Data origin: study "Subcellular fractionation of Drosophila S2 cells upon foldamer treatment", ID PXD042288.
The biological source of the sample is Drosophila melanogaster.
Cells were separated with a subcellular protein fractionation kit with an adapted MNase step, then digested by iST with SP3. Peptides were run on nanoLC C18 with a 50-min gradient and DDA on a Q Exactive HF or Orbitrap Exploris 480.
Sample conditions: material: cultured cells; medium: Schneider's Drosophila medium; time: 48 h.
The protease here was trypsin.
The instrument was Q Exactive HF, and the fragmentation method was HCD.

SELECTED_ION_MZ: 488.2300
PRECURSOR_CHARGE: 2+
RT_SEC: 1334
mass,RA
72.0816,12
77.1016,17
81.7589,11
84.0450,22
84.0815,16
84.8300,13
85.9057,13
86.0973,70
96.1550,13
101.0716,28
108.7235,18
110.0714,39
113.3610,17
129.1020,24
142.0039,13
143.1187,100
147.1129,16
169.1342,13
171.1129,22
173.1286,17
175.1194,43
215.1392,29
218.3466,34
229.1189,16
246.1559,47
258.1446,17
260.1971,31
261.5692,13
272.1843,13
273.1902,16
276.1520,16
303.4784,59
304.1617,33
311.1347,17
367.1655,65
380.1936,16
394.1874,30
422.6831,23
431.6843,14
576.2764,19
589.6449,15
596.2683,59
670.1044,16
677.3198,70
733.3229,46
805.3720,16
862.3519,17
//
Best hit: IEHYEER
Conf.: 98%
PTMs: none; Monoisotopic mass: 974.4458 Da; Mass error: -0.3 ppm; Bonds covered: 5 of 6; Observed mass: 974.445 Da
Peak identities: 175.12 y1; 304.16 y2; 596.27 y4; 733.32 y5; 367.17 y5(2+); 862.35 y6; 431.68 y6(2+); 380.19 b3; 422.68 y6-H2O(2+); 215.14 a2; 84.05 Imm-E-H2O; 86.10 Imm-L/I; 110.07 Imm-H